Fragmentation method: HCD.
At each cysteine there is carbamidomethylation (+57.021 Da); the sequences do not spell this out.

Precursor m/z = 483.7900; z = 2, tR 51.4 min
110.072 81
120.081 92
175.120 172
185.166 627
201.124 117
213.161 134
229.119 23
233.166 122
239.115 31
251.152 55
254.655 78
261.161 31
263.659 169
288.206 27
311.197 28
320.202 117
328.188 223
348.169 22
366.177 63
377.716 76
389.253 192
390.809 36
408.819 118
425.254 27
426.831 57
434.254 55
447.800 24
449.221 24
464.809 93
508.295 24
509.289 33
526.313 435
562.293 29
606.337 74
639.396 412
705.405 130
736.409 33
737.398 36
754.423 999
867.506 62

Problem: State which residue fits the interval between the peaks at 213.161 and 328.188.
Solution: A gap of 115.027 fits aspartate (D), residue mass 115.027.

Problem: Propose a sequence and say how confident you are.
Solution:
- VIDIHTLR - 0.99

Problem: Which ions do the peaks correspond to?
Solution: imm H (110.072), y1 (175.120), a2 (185.166), internal-ID-CO (201.124), b2 (213.161), internal-ID (229.119), internal-HT (239.115), internal-IH (251.152), y4-H2O^2+ (254.655), y4^2+ (263.659), y2 (288.206), y5-H2O^2+ (311.197), y5^2+ (320.202), b3 (328.188), internal-DIH (366.177), y6^2+ (377.716), y3 (389.253), y7-H2O^2+ (425.254), y7^2+ (434.254), y4-NH3 (509.289), y4 (526.313), y5 (639.396), y6-H2O (736.409), y6-NH3 (737.398), y6 (754.423), y7 (867.506)

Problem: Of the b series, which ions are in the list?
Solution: b2 and b3.

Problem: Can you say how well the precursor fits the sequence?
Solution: Calculation gives m/z 483.7902, hence an error of -0.4 ppm.

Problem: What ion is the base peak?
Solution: m/z 754.423, ion y6, the last 6 residues (DIHTLR), charge 1+.